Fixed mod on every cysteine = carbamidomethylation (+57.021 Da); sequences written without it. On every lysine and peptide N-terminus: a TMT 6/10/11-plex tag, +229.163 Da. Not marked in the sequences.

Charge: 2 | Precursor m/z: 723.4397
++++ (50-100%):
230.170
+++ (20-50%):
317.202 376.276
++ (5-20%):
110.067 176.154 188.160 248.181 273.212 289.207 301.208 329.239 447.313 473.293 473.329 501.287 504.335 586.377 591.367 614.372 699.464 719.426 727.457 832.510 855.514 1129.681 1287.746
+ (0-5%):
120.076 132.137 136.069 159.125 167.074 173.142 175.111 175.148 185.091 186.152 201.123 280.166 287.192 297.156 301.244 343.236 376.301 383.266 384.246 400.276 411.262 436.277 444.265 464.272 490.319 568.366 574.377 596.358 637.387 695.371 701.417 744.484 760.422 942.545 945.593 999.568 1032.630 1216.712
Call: SPSLLQSGAK
Assignment confidence: confident, 99%
Also possible: nothing close
Modified residues: only the fixed ones; Elemental formula: C58[13C]8H114N14[15N]2O19; Cleavages seen: 9 of 9; Protein: Myb-binding protein 1A (MYBBP1A, Q9BQG0); Position in protein: 1308-1317; Protein's organism: Homo sapiens
Marked peaks:
mz,ion
185.091,internal PS
201.123,internal SL
230.170,whole tag
289.207,a_1
317.202,b_1
376.276,y_1
411.262,internal PSLL
447.313,y_2
501.287,b_3
504.335,y_3
586.377,a_4
591.367,y_4
596.358,b_4-H2O
614.372,b_4
699.464,a_5
701.417,y_5-H2O
719.426,y_5
727.457,b_5
832.510,y_6
855.514,b_6
942.545,b_7
945.593,y_7
999.568,b_8
1032.630,y_8
1129.681,y_9

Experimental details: Organism: Homo sapiens. Sample details: material: secretome (cell culture supernatant). Proteins were cut into peptides with trypsin. What were the spectra measured on? Q Exactive.